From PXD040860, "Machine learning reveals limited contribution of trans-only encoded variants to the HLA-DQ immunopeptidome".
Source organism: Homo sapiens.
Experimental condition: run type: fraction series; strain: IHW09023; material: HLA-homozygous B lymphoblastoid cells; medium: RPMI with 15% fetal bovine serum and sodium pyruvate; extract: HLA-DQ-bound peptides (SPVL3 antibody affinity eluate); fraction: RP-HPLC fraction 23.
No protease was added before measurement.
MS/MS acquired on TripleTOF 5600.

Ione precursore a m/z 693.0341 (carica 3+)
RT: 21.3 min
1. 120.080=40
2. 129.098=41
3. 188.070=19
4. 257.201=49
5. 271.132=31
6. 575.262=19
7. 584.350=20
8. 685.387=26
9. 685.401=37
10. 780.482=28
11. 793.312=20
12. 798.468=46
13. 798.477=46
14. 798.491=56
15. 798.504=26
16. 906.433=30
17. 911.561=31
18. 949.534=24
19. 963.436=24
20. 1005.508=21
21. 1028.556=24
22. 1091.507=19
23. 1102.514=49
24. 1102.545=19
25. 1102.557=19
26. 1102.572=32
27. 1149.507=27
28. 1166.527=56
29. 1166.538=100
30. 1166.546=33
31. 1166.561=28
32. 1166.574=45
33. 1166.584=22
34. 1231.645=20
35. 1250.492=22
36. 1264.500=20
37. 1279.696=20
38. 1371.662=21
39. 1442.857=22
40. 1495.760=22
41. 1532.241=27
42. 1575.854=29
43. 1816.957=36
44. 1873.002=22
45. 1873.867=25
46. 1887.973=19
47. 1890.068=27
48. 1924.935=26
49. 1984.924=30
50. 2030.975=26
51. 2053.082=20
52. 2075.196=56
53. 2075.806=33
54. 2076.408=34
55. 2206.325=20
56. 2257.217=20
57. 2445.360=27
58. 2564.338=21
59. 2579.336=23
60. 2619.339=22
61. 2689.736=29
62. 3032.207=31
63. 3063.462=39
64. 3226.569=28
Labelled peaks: y10 (1166.527) | b5 (584.350) | b6 +T (685.387) | b7 +I (798.468) | b8 +I (911.561) | b15 (1816.957) | y10-CH4SO (1102.514) | y10-NH3 (1149.507) | y10-NH3(2+) (575.262) | b7-H2O (780.482)
Best hit: VDLKQTIIPDYRNM[+15.9949]IGQG [90%]
Chemical formula: C90H149N25O29S; Calculated monoisotopic mass: 2076.0674 Da; Precursor mass error: +6.3 ppm; Share of listed intensity explained: 18%; Cleavages seen: 5 of 17; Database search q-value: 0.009